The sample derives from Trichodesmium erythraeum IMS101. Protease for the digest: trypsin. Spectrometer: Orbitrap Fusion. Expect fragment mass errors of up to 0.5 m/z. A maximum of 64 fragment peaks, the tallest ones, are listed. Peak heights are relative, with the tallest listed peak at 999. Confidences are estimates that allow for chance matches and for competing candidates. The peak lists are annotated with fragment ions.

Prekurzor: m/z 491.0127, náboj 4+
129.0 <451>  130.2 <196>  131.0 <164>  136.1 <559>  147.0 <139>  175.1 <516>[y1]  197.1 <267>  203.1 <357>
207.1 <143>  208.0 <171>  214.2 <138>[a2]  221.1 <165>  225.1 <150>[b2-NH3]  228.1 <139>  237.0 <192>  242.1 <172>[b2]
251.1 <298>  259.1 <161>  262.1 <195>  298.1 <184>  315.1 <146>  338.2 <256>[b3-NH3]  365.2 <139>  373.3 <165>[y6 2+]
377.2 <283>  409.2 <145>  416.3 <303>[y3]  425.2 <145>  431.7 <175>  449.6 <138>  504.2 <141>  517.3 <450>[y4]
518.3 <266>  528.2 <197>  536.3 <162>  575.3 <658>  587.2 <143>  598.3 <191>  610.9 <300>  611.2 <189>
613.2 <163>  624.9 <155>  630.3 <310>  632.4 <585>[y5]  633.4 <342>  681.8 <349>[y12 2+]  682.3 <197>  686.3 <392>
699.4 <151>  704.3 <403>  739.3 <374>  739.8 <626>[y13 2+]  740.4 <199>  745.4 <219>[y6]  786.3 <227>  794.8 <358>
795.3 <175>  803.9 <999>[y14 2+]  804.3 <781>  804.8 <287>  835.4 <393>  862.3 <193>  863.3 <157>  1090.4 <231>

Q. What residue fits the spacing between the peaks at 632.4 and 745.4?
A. Measured gap 113.0 versus residue mass 113.1: a match to leucine or isoleucine (L/I).

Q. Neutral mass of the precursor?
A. Multiplying (m/z − 1.00728) by 4 gives a neutral mass of 1960.022 Da.

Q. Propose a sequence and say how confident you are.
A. IQIEDDRTGTSLDTIKR (almost certain, 99%)